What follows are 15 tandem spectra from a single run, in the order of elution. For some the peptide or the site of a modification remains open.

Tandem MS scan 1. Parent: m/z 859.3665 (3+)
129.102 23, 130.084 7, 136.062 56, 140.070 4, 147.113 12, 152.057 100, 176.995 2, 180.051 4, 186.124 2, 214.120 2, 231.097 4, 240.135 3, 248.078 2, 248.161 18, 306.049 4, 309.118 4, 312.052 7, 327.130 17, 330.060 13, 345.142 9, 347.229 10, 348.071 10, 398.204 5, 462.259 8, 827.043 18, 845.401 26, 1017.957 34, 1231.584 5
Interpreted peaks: y1 +K at 147.113; y2 +T at 248.161; y3 +V at 347.229; y4 +D at 462.259; b2 +ET at 231.097; b3 +N at 345.142; y1-18 at 129.102; y1-17 at 130.084; y8-98 at 845.401; y11-98 at 1231.584; y18-98(2+) at 1017.957; b3-18 at 327.130
What it could be: {"ETNVSKEDTDQEEKAS(ph)NEDVTK": 0.85}

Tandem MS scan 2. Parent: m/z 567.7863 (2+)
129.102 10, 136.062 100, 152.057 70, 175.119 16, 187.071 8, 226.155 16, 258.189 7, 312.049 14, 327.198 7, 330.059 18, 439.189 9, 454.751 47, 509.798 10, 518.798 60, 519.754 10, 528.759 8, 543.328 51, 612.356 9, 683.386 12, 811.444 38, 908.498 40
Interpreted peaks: y1 +R at 175.119; y5 at 543.328; b2 +KP at 226.155; y6-98 at 612.356; y7-98 at 683.386; y9-98 at 811.444; y10-98 at 908.498; y10-98(2+) at 454.751; p-98(2+) at 518.798
What it could be: {"KPGAAS(ph)PLASR": 0.99}

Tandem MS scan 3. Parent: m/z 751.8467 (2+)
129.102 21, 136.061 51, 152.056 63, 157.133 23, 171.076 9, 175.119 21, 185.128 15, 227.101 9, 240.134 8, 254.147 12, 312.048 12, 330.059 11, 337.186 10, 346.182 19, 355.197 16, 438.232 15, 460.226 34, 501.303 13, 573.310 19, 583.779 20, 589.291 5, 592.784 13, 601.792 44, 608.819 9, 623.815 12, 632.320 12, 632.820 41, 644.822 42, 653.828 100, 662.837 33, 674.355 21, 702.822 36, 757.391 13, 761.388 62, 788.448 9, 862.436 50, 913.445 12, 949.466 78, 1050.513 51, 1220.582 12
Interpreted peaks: y1 +R at 175.119; y3 +GN at 346.182; y4 +N at 460.226; y5 +I at 573.310; y6 +T at 674.355; y7 +S at 761.388; y8 +T at 862.436; y9 +S at 949.466; y10 +T at 1050.513; b2 +AL at 185.128; y12-98 at 1220.582; b3-98 at 254.147; b4-98 at 355.197; a2 at 157.133
What it could be: {"ALS(ph)TTSTSTINGNR": 0.90, "ALST(ph)TSTSTINGNR": 0.05}

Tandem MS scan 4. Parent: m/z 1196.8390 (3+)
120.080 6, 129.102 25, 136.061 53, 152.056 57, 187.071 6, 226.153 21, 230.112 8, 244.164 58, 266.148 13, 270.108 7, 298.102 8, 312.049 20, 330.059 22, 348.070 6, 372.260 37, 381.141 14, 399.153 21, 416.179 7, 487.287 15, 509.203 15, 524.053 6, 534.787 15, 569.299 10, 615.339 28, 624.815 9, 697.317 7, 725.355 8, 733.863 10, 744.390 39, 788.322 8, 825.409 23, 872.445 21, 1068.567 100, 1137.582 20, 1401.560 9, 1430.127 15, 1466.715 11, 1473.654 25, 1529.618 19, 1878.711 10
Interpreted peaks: y2 +PK at 244.164; y3 +K at 372.260; y4 +D at 487.287; y5 +Q at 615.339; y6 +E at 744.390; y7 +Q at 872.445; y9 +PV at 1068.567; y9(2+) at 534.787; b2 +EG at 187.071; y1-18 at 129.102; y2-18 at 226.153; y10-98 at 1137.582; y10-98(2+) at 569.299; y13-98 at 1466.715; y13-98(2+) at 733.863; y26-98(2+) at 1473.654; b3-18 at 298.102; b4-18 at 399.153; b13-18 at 1401.560; b14-18 at 1529.618; internal TQ at 230.112; internal GETQ at 416.179; internal PVQEQD at 697.317; immonium F at 120.080
What it could be: {"EGETQSGTFEHESQSDFQNSQS(ph)PVQEQDKPK": 0.90}

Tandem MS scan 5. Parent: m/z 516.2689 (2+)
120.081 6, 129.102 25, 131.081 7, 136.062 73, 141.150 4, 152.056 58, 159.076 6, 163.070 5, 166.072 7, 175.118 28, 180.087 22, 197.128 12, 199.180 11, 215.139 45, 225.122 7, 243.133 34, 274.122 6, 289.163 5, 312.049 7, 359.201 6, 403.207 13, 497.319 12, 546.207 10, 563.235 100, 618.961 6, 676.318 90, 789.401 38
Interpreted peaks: y1 +R at 175.118; y2 +N at 289.163; y3 +N at 403.207; y4 +C(cam) at 563.235; y5 +L at 676.318; y6 +L at 789.401; b2 +EL at 243.133; y4-17 at 546.207; b2-18 at 225.122; a2 at 215.139; internal LC(cam) at 274.122
What it could be: {"ELLLC(cam)NNR": 0.99}

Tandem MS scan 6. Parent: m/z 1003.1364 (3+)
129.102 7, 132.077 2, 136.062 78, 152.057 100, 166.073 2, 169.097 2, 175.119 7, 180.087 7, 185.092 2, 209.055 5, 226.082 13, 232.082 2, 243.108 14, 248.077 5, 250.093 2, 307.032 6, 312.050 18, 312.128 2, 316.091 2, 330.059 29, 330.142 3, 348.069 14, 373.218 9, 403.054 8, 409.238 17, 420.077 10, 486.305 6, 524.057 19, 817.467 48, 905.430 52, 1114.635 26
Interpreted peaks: y1 +R at 175.119; y3 +PT at 373.218; y4 +L at 486.305; y7 +PPH at 817.467; y7(2+) at 409.238; y10 +PSL at 1114.635; b2 +NQ at 243.108; b3 +S at 330.142; b2-17 at 226.082; b3-18 at 312.128
What it could be: {"NQSPAEAEKPAASTS(ph)PSC(cam)PSLPPHLPTR": 0.50, "NQSPAEAEKPAASTSPS(ph)C(cam)PSLPPHLPTR": 0.15, "NQSPAEAEKPAAS(ph)TSPSC(cam)PSLPPHLPTR": 0.15, "NQSPAEAEKPAAST(ph)SPSC(cam)PSLPPHLPTR": 0.05}

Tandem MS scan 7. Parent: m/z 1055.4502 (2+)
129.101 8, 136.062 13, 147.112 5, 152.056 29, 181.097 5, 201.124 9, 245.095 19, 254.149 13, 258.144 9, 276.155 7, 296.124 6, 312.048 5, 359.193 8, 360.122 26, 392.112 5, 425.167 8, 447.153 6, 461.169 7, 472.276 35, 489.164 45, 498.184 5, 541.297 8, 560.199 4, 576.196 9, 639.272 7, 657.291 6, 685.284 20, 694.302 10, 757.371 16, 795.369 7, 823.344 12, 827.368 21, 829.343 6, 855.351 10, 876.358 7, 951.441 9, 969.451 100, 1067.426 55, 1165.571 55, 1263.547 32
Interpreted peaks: y1 +K at 147.112; y2 +E at 276.155; y4 +PV at 472.276; y5 +S(ph) at 639.272; y7 +SE at 855.351; y9 +PD at 1067.426; y11 +PV at 1263.547; y15(2+) at 876.358; b4 at 359.193; y1-18 at 129.101; y2-18 at 258.144; y5-98 at 541.297; y7-98 at 757.371; y9-98 at 969.451; y11-98 at 1165.571; y15-98(2+) at 827.368; b3-18 at 254.149; b8-18 at 829.343; internal SL at 201.124; internal PM(ox) at 245.095; internal PM(ox)D at 360.122; internal M(ox)DE at 392.112; internal SPM(ox)D at 447.153; internal PM(ox)DE at 489.164; internal PM(ox)DEPV at 685.284
What it could be: {"ASLSPM(ox)DEPVPDSES(ph)PVEK": 0.90}

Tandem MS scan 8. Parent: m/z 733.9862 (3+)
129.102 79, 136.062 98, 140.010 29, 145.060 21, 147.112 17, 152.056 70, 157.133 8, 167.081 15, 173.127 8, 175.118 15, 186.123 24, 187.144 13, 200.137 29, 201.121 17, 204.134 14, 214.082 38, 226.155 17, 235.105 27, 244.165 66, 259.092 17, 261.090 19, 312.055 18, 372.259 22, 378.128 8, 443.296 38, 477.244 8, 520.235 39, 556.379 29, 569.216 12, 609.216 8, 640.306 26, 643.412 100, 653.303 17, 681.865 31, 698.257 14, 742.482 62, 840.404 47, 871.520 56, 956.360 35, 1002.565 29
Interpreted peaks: y1 +K at 147.112; y2 +P at 244.165; y3 +K at 372.259; y4 +A at 443.296; y5 +L at 556.379; y6 +S at 643.412; y7 +V at 742.482; y8 +E at 871.520; y9 +M at 1002.565; b2 +SG at 145.060; b3 +S(ph) at 312.055; y1-18 at 129.102; y2-18 at 226.155; b3-98 at 214.082
What it could be: {"SGS(ph)PSDNSGAEEMEVSLAKPK": 0.90}

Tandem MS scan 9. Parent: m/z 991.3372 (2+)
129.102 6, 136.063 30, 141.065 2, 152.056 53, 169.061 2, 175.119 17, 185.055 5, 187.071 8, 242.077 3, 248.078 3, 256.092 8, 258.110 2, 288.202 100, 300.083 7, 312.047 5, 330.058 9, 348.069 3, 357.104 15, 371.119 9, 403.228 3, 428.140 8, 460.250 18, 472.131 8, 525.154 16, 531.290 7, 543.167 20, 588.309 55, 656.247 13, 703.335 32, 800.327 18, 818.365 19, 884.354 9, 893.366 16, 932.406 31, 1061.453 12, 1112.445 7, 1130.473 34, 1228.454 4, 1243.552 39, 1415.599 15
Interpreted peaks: y1 +R at 175.119; y2 +L at 288.202; y3 +D at 403.228; y4 +G at 460.250; y5 +A at 531.290; y6 +G at 588.309; y7 +D at 703.335; y8 +D at 818.365; y9 +N at 932.406; y10 +E at 1061.453; y11 +S(ph) at 1228.454; b2 +AD at 187.071; y11-98 at 1130.473; y12-98 at 1243.552; y14-98 at 1415.599; b2-18 at 169.061; b3-98 at 256.092; b4-98 at 371.119; b5-98 at 428.140; b6-98 at 543.167; b7-98 at 656.247
What it could be: {"ADS(ph)DGDLS(ph)ENDDGAGDLR": 0.99}

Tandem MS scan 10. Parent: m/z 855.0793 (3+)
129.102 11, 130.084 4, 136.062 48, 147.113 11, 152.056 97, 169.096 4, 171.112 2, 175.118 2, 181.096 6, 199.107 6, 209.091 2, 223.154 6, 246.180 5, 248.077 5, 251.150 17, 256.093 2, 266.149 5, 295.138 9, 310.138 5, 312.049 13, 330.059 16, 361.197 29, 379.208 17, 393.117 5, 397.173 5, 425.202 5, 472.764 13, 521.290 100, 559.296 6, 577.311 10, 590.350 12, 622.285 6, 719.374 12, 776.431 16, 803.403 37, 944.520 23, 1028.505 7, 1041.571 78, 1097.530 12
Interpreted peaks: y1 +K at 147.113; y2 +V at 246.180; y6 at 590.350; y7 +W at 776.431; y9 +PA at 944.520; y9(2+) at 472.764; y10 +P at 1041.571; y10(2+) at 521.290; b2 +HL at 251.150; b3 +Q at 379.208; b5 +PT at 577.311; b7 +PE at 803.403; b9 +PQ at 1028.505; y1-18 at 129.102; y1-17 at 130.084; y14-98(2+) at 719.374; b3-18 at 361.197; b5-18 at 559.296; b10-98 at 1097.530; a2 at 223.154; internal PA at 169.096; internal PT-28 at 171.112; internal PT-18 at 181.096; internal PT at 199.107; internal PPA at 266.149; internal PQS(ph) at 393.117; internal PTPE at 425.202
What it could be: {"HLQPTPEPQS(ph)PTEPPAWGSSIVK": 0.95}

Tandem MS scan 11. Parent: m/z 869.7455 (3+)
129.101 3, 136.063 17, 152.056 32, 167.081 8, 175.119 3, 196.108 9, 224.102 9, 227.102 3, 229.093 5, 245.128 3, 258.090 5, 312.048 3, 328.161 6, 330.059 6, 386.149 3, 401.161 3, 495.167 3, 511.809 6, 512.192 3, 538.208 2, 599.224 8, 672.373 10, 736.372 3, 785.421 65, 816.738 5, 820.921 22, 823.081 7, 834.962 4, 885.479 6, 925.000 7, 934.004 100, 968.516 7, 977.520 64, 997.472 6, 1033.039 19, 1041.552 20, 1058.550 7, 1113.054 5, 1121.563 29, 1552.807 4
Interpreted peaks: y1 +R at 175.119; y9(2+) at 511.809; y12(2+) +YSA at 672.373; y14(2+) +PE at 785.421; y15(2+) +V at 834.962; y16(2+) +T at 885.479; y17(2+) +P at 934.004; y18(2+) +S at 977.520; y19(2+) +Q at 1041.552; y20(2+) +C(cam) at 1121.563; y14-17 at 1552.807; y17-18(2+) at 925.000; y18-18(2+) at 968.516; y19-17(2+) at 1033.039; y20-17(2+) at 1113.054; internal PE at 227.102; internal PC(cam) at 258.090; internal PC(cam)Q at 386.149
What it could be: {"TS(ph)PC(cam)QSPTVPEYSAPSLPIRPSR": 0.75, "T(ph)SPC(cam)QSPTVPEYSAPSLPIRPSR": 0.10}

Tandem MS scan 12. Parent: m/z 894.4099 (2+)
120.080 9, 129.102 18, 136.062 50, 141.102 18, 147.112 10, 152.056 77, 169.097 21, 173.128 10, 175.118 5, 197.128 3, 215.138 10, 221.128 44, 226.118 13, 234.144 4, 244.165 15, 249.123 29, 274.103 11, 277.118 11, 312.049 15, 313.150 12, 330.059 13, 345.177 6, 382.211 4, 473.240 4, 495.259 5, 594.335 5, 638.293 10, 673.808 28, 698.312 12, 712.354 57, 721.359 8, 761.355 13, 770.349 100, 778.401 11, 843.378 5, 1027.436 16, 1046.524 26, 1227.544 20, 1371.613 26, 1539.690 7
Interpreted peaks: y1 +K at 147.112; y2 +P at 244.165; y6 at 698.312; y9 +EEA at 1027.436; y11 +SL at 1227.544; y13 +GS at 1371.613; y15 +PA at 1539.690; y15(2+) at 770.349; b2 +TF at 249.123; y1-18 at 129.102; y15-98(2+) at 721.359; a2 at 221.128; internal PA-28 at 141.102; internal PA at 169.097; internal PAG at 226.118; internal PAGS at 313.150; internal GSSL at 345.177; immonium F at 120.080
What it could be: {"TFPAGSSLEEASLSS(ph)PK": 0.65, "TFPAGSSLEEASLS(ph)SPK": 0.20, "TFPAGSSLEEAS(ph)LSSPK": 0.05}

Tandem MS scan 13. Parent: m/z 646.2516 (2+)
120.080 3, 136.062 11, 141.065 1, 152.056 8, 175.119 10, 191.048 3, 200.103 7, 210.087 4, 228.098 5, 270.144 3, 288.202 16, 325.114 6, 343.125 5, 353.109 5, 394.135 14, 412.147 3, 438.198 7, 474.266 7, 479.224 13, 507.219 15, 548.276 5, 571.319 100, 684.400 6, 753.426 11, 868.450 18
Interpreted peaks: y1 +R at 175.119; y2 +L at 288.202; y4 +GE at 474.266; y5 +P at 571.319; y6 +L at 684.400; y7-98 at 753.426; y8-98 at 868.450; b3-98 at 228.098; b4-98 at 343.125
What it could be: {"S(ph)SADS(ph)LPGELR": 0.55, "SS(ph)ADS(ph)LPGELR": 0.45}

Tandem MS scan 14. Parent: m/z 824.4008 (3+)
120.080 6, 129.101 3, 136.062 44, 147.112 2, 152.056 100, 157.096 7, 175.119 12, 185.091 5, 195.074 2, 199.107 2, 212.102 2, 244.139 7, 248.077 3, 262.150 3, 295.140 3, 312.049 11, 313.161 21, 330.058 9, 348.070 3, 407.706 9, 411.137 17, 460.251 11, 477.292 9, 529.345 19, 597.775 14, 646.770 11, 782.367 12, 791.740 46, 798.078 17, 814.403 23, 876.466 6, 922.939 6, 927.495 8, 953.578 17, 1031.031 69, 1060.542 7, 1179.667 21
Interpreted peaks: y1 +R at 175.119; y4 +QLI at 529.345; y8 at 953.578; y8(2+) at 477.292; y10 +PE at 1179.667; y15(2+) at 876.466; y18(2+) +PPD at 1031.031; b2 +SR at 244.139; b3 +S(ph) at 411.137; b11(2+) at 646.770; b3-98 at 313.161; b11-98(2+) at 597.775; b17-98(2+) at 922.939; p-98(3+) at 791.740
What it could be: {"SRS(ph)PPDRDATEPEPLVDQLIR": 0.90}

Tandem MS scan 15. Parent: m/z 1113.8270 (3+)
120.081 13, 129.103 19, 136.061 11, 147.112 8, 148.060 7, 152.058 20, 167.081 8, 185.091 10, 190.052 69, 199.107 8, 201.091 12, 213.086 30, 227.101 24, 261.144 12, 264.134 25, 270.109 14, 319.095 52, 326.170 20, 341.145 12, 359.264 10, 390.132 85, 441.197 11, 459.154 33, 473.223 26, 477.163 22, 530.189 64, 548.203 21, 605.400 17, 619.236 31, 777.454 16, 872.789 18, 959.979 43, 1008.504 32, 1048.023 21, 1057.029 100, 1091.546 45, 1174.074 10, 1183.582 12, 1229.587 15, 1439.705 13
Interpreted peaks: y1 +K at 147.112; y3 +VL at 359.264; y5 +FV at 605.400; y7 +GD at 777.454; y12 at 1439.705; y17(2+) at 959.979; y18(2+) +P at 1008.504; y19(2+) +P at 1057.029; b1 +(ac)-M(ox) at 190.052; b2 +E at 319.095; b3 +A at 390.132; b4 +S at 477.163; b5 +A at 548.203; b6 +A at 619.236; y1-18 at 129.103; y19-18(2+) at 1048.023; y20-98(2+) at 1091.546; y22-98(2+) at 1183.582; b4-18 at 459.154; b5-18 at 530.189; internal PS-18 at 167.081; internal PS at 185.091; immonium F at 120.081
What it could be: {"(ac)-M(ox)EASAAEQPSS(ph)PPPPLGDHC(cam)IHDGDFVVLK": 0.85, "(ac)-M(ox)EASAAEQPS(ph)SPPPPLGDHC(cam)IHDGDFVVLK": 0.10}

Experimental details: Taxon: Mus musculus. Cells lysed in 8 M urea, reduced, alkylated, trypsin-bead digested, C18 desalted; phosphopeptides enriched with TiO2; label-free LC-MS/MS on Q Exactive, Mascot search, Pescal quantification. Conditions of this sample: strain: MMTV-PyMT tumour-derived cancer cells; material: cultured tumour epithelial cells; time: 2 days; extract: phosphopeptides (TiO2 enrichment). Protein cleavage by trypsin. Measured on Q Exactive.